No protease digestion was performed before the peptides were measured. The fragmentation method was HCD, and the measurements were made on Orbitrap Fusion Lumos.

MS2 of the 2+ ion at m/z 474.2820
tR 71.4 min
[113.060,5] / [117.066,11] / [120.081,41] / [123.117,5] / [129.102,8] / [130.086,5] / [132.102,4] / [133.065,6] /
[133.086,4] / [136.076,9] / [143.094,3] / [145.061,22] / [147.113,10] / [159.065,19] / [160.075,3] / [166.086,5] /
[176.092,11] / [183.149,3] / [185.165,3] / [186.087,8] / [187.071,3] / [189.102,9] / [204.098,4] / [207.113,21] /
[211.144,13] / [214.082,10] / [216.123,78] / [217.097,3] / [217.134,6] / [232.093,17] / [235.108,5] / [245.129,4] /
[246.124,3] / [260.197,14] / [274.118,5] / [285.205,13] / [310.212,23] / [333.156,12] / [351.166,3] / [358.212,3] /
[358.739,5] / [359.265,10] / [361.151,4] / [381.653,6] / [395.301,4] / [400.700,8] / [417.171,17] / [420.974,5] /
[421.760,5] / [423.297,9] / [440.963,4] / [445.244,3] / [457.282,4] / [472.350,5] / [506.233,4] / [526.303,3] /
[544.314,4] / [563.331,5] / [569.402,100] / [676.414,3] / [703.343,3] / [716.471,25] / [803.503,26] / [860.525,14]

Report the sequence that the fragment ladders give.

The precursor at m/z 474.2820 with charge 2+ has a neutral mass of 946.549 Da.

Series: y; read from: C-terminus; start: water plus a proton (19.018):
y1 147.113: +128.095 = K
y2 260.197: +113.084 = L/I
y3 359.265: +99.068 = V
y4 472.350: +113.085 = L/I
y5 569.402: +97.052 = P
y6 716.471: +147.069 = F
y7 803.503: +87.032 = S
y8 860.525: +57.022 = G
Beyond the last y ion, up to the whole peptide (MH+): 87.03 = S

b fragments, read from the N-terminus, starting with one proton (1.007):
b2 145.061: +144.054 = a gap that could be G + S
b3 232.093: +87.032 = S

The matching sequence is SGSFPLVLK, which has a calculated mass of 946.549 Da. The steps do not tell L from I, so the letters chosen there are not shown by the ladders.

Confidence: 99%
What each peak is:
- 117.066: a2
- 120.081: imm. F
- 129.102: y1-H2O
- 130.086: y1-NH3
- 145.061: b2
- 147.113: y1
- 183.149: internal-PL-CO
- 204.098: a3
- 207.113: internal-SF-CO
- 211.144: internal-PL
- 214.082: b3-H2O
- 217.097: internal-SF-H2O
- 217.134: internal-FP-CO
- 232.093: b3
- 235.108: internal-SF
- 245.129: internal-FP
- 260.197: y2
- 285.205: y5^2
- 310.212: internal-PLV
- 358.212: internal-FPL
- 358.739: y6^2
- 359.265: y3
- 361.151: b4-H2O
- 421.760: y8-H2O^2
- 423.297: internal-PLVL
- 445.244: internal-SFPL
- 457.282: internal-FPLV
- 472.350: y4
- 569.402: y5
- 716.471: y6
- 803.503: y7
- 860.525: y8